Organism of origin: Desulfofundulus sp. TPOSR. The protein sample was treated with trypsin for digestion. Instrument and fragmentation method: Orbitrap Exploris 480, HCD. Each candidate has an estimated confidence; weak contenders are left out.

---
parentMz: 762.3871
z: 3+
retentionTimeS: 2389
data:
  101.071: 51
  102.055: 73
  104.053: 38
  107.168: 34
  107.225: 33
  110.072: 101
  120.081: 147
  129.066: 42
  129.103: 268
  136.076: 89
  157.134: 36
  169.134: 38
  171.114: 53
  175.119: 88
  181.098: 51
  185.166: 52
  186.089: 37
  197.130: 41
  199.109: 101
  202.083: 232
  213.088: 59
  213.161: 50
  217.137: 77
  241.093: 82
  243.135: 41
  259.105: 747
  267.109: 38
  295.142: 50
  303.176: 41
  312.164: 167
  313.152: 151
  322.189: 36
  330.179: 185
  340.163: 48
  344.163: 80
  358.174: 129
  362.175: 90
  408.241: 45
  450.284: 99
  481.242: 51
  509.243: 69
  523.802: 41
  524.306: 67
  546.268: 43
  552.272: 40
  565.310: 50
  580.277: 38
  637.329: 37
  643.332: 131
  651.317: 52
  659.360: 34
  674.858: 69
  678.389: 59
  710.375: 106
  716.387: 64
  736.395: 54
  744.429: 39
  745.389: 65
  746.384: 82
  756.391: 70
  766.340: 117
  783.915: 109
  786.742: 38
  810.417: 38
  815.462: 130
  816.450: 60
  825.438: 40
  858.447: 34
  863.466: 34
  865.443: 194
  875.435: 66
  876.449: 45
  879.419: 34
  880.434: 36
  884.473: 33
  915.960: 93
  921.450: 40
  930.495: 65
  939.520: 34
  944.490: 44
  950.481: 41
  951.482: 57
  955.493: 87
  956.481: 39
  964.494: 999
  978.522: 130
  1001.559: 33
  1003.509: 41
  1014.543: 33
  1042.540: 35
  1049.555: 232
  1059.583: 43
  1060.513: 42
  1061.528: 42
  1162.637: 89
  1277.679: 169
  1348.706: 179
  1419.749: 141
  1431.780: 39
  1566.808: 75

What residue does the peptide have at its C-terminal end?
Arginine, i.e. R.

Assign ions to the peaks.
175.12 = y1, 322.19 = y2, 450.28 = y3, 565.31 = y4, 678.39 = y5, 815.46 = y6, 978.52 = y7, 1049.56 = y8, 1162.64 = y9, 1277.68 = y10, 1348.71 = y11, 674.86 = y11 2+, 1419.75 = y12, 710.38 = y12 2+, 1566.81 = y13, 783.92 = y13 2+, 865.44 = y14 2+, 915.96 = y15 2+, 964.49 = y16 2+, 1042.54 = y18 2+, 202.08 = b2, 259.11 = b3, 358.17 = b4, 955.49 = y16-H2O 2+, 241.09 = b3-H2O, 340.16 = b4-H2O, 330.18 = a4, 756.39 = p-H2O 3+, 169.13 = internal VP-CO, 171.11 = internal PT-CO, 181.10 = internal PT-H2O, 197.13 = internal VP, 199.11 = internal PT, 344.16 = internal PTY-H2O, 362.18 = internal PTY, 509.24 = internal PTYF, 580.28 = internal PTYFA, 651.32 = internal PTYFAA, 110.07 = Imm-H, 120.08 = Imm-F, 136.08 = Imm-Y

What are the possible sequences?
  SNGVPTYFAADIAYHLDKFR: very strong, 99%

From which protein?
Arginine--tRNA ligase (argS, A0A1M6KBN1, Desulfofundulus thermosubterraneus), residues 314 to 333.

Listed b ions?
b2, b3 and b4.